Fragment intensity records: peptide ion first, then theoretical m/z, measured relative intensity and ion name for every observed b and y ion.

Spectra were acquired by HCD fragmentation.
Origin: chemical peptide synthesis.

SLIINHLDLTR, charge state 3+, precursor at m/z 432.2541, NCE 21
175.119	3 y1+
201.123	32 b2+
314.207	4 b3+
389.251	8 y3+
434.735	15 y7++
491.277	33 y8++
504.278	5 y4+
547.819	100 y9++
604.362	3 y10++
617.362	5 y5+
754.421	3 y6+
868.464	6 y7+

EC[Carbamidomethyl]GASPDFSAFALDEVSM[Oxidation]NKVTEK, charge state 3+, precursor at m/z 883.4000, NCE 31
147.113	17 y1+
276.155	7 y2+
290.081	40 b2+
347.102	29 b3+
377.203	42 y3+
418.139	15 b4+
476.271	24 y4+
505.171	9 b5+
648.311	12 y11++
704.853	9 y12++
718.409	6 y6+
740.372	7 y13++
813.906	10 y14++
849.424	24 y15++
865.445	9 y7+
892.940	21 y16++
952.477	40 y8+
966.475	26 y17++
1023.988	18 y18++
1072.514	100 y19++
1116.031	35 y20++
1151.549	8 y21++
1180.060	19 y22++
1295.615	32 y11+
1408.699	25 y12+
1479.736	29 y13+
1626.804	17 y14+

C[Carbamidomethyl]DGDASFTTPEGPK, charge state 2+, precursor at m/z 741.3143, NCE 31
147.113	8 y1+
244.166	5 y2+
276.065	50 b2+
301.187	30 y3+
333.086	23 b3+
430.230	3 y4+
448.113	37 b4+
519.150	9 b5+
527.282	100 y5+
628.330	34 y6+
729.378	53 y7+
876.446	61 y8+
963.478	81 y9+
1034.515	53 y10+
1149.542	16 y11+
1206.564	32 y12+
1321.591	10 y13+

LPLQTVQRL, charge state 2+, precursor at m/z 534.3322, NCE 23
132.102	1 y1+
211.144	14 b2+
288.203	3 y2+
324.228	7 b3+
372.722	1 y6++
416.262	5 y3+
429.264	6 y7++
452.287	7 b4+
468.785	13 b8++
477.790	100 y8++
515.330	7 y4+
553.334	3 b5+
616.378	21 y5+
652.403	2 b6+
744.436	19 y6+
780.461	2 b7+
857.520	19 y7+
954.573	6 y8+

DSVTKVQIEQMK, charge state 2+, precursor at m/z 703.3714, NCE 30
147.113	26 y1+
203.066	16 b2+
278.153	28 y2+
302.135	17 b3+
403.182	35 b4+
406.212	18 y3+
436.248	2 b8++
500.769	5 b9++
502.284	24 y8++
531.277	8 b5+
535.254	27 y4+
552.808	61 y9++
564.798	2 b10++
602.342	23 y10++
630.346	33 b6+
645.858	39 y11++
648.339	27 y5+
758.404	24 b7+
776.397	60 y6+
871.488	14 b8+
875.466	100 y7+
1000.531	13 b9+
1003.560	42 y8+
1104.608	59 y9+
1128.589	14 b10+
1203.677	5 y10+
1259.630	3 b11+

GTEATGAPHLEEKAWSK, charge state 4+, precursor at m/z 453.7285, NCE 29
147.113	13 y1+
159.076	33 b2+
207.124	3 y5+++
234.145	11 y2+
288.119	2 b3+
310.182	3 y5++
374.703	3 y6++
376.533	2 y9+++
408.884	23 y10+++
420.224	6 y3+
432.563	5 y11+++
451.570	18 y12+++
485.253	26 y13+++
491.261	12 y4+
495.766	5 y8++
508.932	2 y14+++
564.296	21 y9++
612.822	100 y10++
619.356	4 y5+
648.341	15 y11++
676.852	80 y12++
727.375	32 y13++
748.399	4 y6+
762.894	3 y14++
877.441	9 y7+
990.525	12 y8+
1127.584	2 y9+

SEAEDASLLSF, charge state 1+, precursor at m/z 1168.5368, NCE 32
166.086	6 y1+
217.082	74 b2+
253.118	30 y2+
288.119	100 b3+
366.202	7 y3+
417.162	51 b4+
479.286	1 y4+
532.189	58 b5+
603.226	33 b6+
690.258	30 b7+
803.342	11 b8+
916.426	2 b9+
1003.458	1 b10+

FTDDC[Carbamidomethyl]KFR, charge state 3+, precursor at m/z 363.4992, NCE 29
175.119	44 y1+
225.645	5 y3++
249.123	7 b2+
305.660	100 y4++
322.187	95 y2+
363.174	45 y5++
420.687	54 y6++
450.282	55 y3+
471.211	44 y7++
479.177	2 b4+
610.313	53 y4+
725.340	55 y5+
767.303	1 b6+
840.367	22 y6+

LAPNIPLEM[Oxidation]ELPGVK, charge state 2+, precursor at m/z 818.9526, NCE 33
147.113	4 y1+
185.128	4 b2+
246.181	1 y2+
303.203	2 y3+
396.224	13 b4+
400.255	50 y4+
509.308	9 b5+
513.340	7 y5+
564.802	18 y10++
621.344	4 y11++
642.382	4 y6+
726.892	12 y13++
762.411	1 y14++
789.417	6 y7+
918.460	9 y8+
1031.544	5 y9+
1128.597	100 y10+
1241.681	6 y11+
1355.724	3 y12+
1452.777	1 y13+